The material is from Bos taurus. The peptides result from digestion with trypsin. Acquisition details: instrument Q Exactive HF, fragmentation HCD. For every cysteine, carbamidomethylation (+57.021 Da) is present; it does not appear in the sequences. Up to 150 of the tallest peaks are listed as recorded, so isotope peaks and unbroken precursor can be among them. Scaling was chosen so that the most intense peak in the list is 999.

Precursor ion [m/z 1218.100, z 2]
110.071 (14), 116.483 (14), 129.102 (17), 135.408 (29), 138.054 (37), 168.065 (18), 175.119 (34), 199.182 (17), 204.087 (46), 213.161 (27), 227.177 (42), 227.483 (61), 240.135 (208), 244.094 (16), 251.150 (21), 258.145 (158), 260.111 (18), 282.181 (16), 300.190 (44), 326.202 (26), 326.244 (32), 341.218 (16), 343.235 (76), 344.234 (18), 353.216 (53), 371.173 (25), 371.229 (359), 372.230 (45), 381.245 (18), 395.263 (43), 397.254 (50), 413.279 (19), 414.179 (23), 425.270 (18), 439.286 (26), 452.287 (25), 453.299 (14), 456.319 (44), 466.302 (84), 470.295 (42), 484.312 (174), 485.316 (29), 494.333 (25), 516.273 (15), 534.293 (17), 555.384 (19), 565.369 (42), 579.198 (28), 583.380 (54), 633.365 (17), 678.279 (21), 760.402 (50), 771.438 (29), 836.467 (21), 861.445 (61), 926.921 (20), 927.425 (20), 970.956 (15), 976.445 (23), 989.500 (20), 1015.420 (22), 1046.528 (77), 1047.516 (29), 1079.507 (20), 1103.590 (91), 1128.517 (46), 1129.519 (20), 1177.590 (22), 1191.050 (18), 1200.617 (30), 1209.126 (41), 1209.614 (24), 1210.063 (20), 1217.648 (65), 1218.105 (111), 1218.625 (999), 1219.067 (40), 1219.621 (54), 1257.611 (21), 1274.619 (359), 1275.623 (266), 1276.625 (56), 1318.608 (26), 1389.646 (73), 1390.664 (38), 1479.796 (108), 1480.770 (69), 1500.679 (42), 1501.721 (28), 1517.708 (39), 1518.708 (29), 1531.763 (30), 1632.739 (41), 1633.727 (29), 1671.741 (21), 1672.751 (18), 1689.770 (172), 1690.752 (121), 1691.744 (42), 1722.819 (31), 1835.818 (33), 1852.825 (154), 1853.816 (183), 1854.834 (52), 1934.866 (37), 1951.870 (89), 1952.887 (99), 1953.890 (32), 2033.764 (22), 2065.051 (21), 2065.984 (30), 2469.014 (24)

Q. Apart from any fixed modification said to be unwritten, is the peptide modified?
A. No modifications to list.

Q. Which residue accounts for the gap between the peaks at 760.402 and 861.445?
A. Observed 101.043, residue mass 101.048, matched to threonine (T).

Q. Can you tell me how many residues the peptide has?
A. Its length is 22 residues.

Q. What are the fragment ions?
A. 110.071 = Imm-H; 129.102 = y1-H2O; 199.182 = int(LI-CO); 213.161 = int(VL); 227.177 = int(LI); 240.135 = b3-H2O; 244.094 = int(DQ); 251.150 = int(HL); 258.145 = b3; 282.181 = int(SVL-H2O); 300.190 = int(SVL); 326.244 = int(VLI); 343.235 = a4; 353.216 = b4-H2O; 371.229 = b4; 372.230 = b4 isotope; 397.254 = y3; 414.179 = int(FEH); 456.319 = a5; 466.302 = b5-H2O; 484.312 = b5; 485.316 = b5 isotope; 555.384 = a6; 565.369 = b6-H2O; 583.380 = b6; 760.402 = y6; 861.445 = y7; 926.921 = y16++; 927.425 = y16++ isotope; 976.445 = y17++; 989.500 = y8; 1046.528 = y9; 1079.507 = b20-H2O++; 1177.590 = y10; 1218.105 = precursor++; 1257.611 = y11-NH3; 1274.619 = y11; 1275.623 = y11 isotope; 1276.625 = y11 2nd isotope; 1389.646 = b13; 1500.679 = y13-NH3; 1517.708 = y13; 1518.708 = y13 isotope; 1632.739 = y14; 1671.741 = y15-H2O; 1672.751 = y15-H2O isotope; 1689.770 = y15; 1835.818 = y16-NH3; 1852.825 = y16; 1853.816 = y16 isotope; 1854.834 = y16 2nd isotope; 1934.866 = y17-NH3; 1951.870 = y17; 1952.887 = y17 isotope; 1953.890 = y17 2nd isotope

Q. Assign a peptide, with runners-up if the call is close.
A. ASVLIVYGDQDPMGQTSFEHLK - 99%